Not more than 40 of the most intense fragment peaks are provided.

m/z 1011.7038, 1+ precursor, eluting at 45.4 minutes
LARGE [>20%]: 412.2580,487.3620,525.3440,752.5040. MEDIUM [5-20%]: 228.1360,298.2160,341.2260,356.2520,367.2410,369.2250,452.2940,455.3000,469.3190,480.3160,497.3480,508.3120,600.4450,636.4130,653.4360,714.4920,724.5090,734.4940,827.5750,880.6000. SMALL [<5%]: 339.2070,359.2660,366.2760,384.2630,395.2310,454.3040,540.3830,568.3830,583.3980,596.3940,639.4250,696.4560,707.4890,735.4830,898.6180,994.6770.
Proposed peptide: ALLNIKVKL (0.99)
Modifications: none; Formula: C48H90N12O11; Theoretical neutral mass: 1010.6852 Da; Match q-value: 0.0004; Protein: Keratin, type I cytoskeletal 18 (KRT18, P05783); Location: 365-373; Organism: Homo sapiens
Labelled peaks: 359.2660 -> y3 +VKL, 487.3620 -> y4 +K, 600.4450 -> y5 +I, 714.4920 -> y6 +N, 827.5750 -> y7 +L, 298.2160 -> b3 +ALL, 412.2580 -> b4 +N, 525.3440 -> b5 +I, 653.4360 -> b6 +K, 752.5040 -> b7 +V, 880.6000 -> b8 +K, 395.2310 -> b4-NH3, 508.3120 -> b5-NH3, 636.4130 -> b6-NH3, 734.4940 -> b7-H2O, 735.4830 -> b7-NH3, 384.2630 -> a4, 497.3480 -> a5, 724.5090 -> a7, 994.6770 -> parent-NH3, 228.1360 -> internal LN, 454.3040 -> internal LLNI, 455.3000 -> internal NIKV, 469.3190 -> internal LNIK

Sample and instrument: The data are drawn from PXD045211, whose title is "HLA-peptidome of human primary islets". organism=Homo sapiens. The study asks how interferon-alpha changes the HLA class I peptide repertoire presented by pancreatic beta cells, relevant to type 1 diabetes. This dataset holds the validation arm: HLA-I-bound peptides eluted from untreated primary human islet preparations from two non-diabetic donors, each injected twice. Sample conditions: material: pancreatic islets; clinical group: non-diabetic donor; treatment: none (untreated); extract: HLA class I-bound peptides (W6/32 immunoprecipitation). Protease treatment was omitted before the peptides were measured. The mass spectrometer used for acquisition was timsTOF SCP.